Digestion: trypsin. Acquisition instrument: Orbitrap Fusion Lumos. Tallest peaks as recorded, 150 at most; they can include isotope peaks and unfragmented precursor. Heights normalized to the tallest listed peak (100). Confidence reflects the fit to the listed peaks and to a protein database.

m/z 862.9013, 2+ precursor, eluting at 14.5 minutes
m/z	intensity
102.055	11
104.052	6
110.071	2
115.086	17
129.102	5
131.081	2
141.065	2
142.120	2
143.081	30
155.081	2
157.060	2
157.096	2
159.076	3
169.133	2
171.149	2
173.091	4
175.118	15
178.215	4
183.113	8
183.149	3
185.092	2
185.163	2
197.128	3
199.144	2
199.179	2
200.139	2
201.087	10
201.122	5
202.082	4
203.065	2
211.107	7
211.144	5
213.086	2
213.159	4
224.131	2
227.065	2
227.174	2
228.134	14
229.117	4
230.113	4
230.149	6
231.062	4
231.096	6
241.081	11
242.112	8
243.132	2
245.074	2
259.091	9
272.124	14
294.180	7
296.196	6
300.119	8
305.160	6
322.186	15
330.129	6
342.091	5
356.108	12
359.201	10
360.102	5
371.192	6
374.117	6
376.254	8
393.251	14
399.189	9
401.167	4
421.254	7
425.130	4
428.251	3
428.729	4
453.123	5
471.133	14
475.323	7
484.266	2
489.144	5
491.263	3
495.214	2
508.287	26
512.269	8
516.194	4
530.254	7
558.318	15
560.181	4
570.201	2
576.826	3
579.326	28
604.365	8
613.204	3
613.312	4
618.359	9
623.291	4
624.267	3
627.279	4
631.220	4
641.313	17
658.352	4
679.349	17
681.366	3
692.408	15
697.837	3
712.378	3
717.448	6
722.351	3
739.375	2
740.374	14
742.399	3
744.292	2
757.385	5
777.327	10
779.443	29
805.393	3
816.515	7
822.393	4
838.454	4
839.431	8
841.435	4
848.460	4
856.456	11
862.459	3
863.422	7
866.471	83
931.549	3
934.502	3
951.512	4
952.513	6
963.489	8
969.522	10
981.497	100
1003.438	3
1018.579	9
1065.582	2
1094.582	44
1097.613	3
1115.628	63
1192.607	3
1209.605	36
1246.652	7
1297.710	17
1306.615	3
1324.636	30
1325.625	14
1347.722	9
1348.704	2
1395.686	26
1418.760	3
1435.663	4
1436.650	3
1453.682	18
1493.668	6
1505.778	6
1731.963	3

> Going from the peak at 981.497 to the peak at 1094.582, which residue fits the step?
The separation is 113.085, consistent with leucine or isoleucine (L/I) at residue mass 113.084.

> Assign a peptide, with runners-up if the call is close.
AAEEDDLDSSLASVFR (confidence 99%)

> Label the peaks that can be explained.
102.06 -> imm. E; 115.09 -> a2; 131.08 -> internal AS-CO; 141.07 -> internal AS-H2O; 143.08 -> b2; 159.08 -> internal AS; 173.09 -> internal AE-CO; 175.12 -> y1; 183.11 -> internal SL-H2O; 201.09 -> internal AE; 201.12 -> internal SL; 203.07 -> internal DS; 227.07 -> internal ED-H2O; 229.12 -> internal DL; 231.06 -> internal DD; 231.10 -> internal EE-CO; 241.08 -> internal EE-H2O; 245.07 -> internal ED; 259.09 -> internal EE; 272.12 -> b3; 305.16 -> y2-NH3; 322.19 -> y2; 330.13 -> internal AEE; 342.09 -> internal EDD-H2O; 356.11 -> internal EED-H2O; 360.10 -> internal EDD; 374.12 -> internal EED; 401.17 -> b4; 421.25 -> y3; 489.14 -> internal EEDD; 508.29 -> y4; 516.19 -> b5; 579.33 -> y5; 613.20 -> b6-H2O; 631.22 -> b6; 692.41 -> y6; 779.44 -> y7; 848.46 -> y8-H2O; 866.47 -> y8; 963.49 -> y9-H2O; 981.50 -> y9; 1094.58 -> y10; 1209.61 -> y11; 1306.62 -> y12-H2O; 1324.64 -> y12; 1435.66 -> y13-H2O; 1453.68 -> y13

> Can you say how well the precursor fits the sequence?
m/z calculated: 862.9023. Resulting error: -1.2 ppm.

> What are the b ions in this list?
b2, b3, b4, b5 and b6.